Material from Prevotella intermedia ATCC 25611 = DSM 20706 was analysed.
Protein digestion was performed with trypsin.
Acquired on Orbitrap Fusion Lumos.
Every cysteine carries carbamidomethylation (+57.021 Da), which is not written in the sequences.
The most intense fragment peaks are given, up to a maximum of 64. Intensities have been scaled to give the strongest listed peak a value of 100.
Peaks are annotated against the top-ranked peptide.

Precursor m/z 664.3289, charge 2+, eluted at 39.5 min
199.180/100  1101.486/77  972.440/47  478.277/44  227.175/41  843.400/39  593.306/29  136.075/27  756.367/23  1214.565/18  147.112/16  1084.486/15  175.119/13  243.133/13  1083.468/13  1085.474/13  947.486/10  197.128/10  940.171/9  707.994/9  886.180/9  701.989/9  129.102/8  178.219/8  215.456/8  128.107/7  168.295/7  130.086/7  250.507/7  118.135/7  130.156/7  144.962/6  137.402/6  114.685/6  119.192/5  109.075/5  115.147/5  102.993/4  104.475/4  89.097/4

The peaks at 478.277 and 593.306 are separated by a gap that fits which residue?
Subtraction gives 115.029, which matches the residue mass of aspartate (D) (115.027).

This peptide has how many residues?
Peptide length = 11 residues.

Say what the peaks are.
{"a2": 199.180, "y9": 1101.486, "y8": 972.440, "y4": 478.277, "b2": 227.175, "y7": 843.400, "y5": 593.306, "immonium Y": 136.075, "y6": 756.367, "y10": 1214.565, "y1": 175.119, "internal LE": 243.133, "y9-H2O": 1083.468}

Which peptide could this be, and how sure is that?
1. LLEESYDGFVR | 99%

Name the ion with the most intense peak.
Peak at m/z 199.180, assigned a2: the first 2 residues (LL), charge 1+, minus CO.

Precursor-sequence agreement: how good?
The m/z calculates to 664.3301, so the error is -1.8 ppm.

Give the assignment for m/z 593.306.
m/z 593.306, ion y5, the last 5 residues (DGFVR), charge 1+.

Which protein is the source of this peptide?
Peptidase M3 (CTM59_00645, A0A2M8TL77), residues 148 to 158 (other genes whose proteins hold it: 13).